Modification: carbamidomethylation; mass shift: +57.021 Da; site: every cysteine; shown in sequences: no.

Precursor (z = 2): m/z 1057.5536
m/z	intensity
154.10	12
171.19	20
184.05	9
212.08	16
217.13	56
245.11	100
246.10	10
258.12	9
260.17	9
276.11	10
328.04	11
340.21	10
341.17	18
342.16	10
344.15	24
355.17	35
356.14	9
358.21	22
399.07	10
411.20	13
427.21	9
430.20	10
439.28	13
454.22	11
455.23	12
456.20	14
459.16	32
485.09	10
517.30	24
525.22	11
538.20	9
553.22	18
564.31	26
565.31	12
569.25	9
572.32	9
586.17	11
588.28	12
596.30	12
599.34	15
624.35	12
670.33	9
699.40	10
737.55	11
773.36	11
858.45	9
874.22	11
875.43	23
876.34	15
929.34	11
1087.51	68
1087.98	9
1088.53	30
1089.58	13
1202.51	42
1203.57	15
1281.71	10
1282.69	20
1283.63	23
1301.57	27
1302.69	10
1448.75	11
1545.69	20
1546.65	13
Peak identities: [(217.13, "a2"), (245.11, "b2"), (260.17, "y2"), (340.21, "b3-18"), (358.21, "b3"), (427.21, "a4"), (430.20, "y4"), (455.23, "b4"), (517.30, "y5"), (569.25, "b5"), (588.28, "y6"), (773.36, "y14^2"), (858.45, "y8-17"), (875.43, "y8"), (876.34, "y8 M+1"), (1087.51, "y10"), (1202.51, "y11"), (1203.57, "y11 M+1"), (1283.63, "y12-18"), (1301.57, "y12"), (1302.69, "y12 M+1"), (1448.75, "y13"), (1545.69, "y14"), (1546.65, "y14 M+1")]
Suggested sequence: PFIPNPFVDPDWTASLGLK [98%]
Modified residues: none | Precursor error: +2.0 ppm | Order not shown by the fragments: P1-F2, P10-D11, W12-T13, L16-G17, L18-K19

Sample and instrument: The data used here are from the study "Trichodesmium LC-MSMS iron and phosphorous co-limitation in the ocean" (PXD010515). Sample from Trichodesmium erythraeum IMS101. Cleavage enzyme: trypsin. For these measurements the instrument was Orbitrap Fusion. MS2 resolution: low (0.5 m/z tolerance).